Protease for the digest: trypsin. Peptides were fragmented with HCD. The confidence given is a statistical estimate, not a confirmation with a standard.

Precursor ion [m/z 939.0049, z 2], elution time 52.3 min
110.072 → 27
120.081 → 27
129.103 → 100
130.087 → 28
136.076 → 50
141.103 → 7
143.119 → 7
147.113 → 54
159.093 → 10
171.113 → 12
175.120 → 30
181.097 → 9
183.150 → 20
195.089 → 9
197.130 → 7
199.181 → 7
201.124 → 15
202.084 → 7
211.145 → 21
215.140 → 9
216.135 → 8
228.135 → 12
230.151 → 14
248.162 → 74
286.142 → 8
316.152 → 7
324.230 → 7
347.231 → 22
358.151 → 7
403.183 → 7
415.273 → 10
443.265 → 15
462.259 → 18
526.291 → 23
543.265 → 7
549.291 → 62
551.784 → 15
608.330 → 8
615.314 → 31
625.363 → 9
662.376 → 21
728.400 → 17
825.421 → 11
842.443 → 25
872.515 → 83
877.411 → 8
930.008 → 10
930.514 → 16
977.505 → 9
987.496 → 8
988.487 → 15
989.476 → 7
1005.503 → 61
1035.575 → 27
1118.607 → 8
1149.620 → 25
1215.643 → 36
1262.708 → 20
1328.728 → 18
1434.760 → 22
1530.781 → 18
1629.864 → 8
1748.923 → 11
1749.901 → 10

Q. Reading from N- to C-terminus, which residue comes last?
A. Lysine (K).

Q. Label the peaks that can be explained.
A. 147.113 (y1), 248.162 (y2), 347.231 (y3), 462.259 (y4), 549.291 (y5), 662.376 (y6), 872.515 (y8), 1035.575 (y9), 1149.620 (y10), 1262.708 (y11), 1434.760 (y13), 1748.923 (y17), 216.135 (b2), 443.265 (b5), 615.314 (b7), 728.400 (b8), 842.443 (b9), 1005.503 (b10), 551.784 (b11++), 1215.643 (b12), 608.330 (b12++), 1328.728 (b13), 1530.781 (b15), 1629.864 (b16), 129.103 (y1-H2O), 130.087 (y1-NH3), 230.151 (y2-H2O), 825.421 (b9-NH3), 987.496 (b10-H2O), 988.487 (b10-NH3), 543.265 (b11-NH3++), 977.505 (a10), 930.008 (precursor-H2O++), 143.119 (internal-GL-CO), 171.113 (internal-GL), 183.150 (internal-PL-CO), 201.124 (internal-IS), 202.084 (internal-SGG), 211.145 (internal-PL), 228.135 (internal-LN), 286.142 (internal-LGD), 316.152 (internal-ISD), 324.230 (internal-PLI), 403.183 (internal-SDVT), 526.291 (internal-PLISD), 625.363 (internal-PLISDV), 136.076 (Imm-Y), 930.514 (precursor-H2O++ 13C)

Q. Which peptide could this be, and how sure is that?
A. KSGGLGDLNYPLISDVTK [0.99]

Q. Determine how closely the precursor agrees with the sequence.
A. A theoretical m/z of 939.0044 puts the error at +0.6 ppm.

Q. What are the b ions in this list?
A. b2, b5, b7, b8, b9, b10, b11, b12, b13, b15 and b16.

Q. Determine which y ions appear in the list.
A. y1, y2, y3, y4, y5, y6, y8, y9, y10, y11, y13 and y17.

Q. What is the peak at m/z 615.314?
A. The signal at m/z 615.314 corresponds to b7, namely the first 7 residues (KSGGLGD), charge 1+.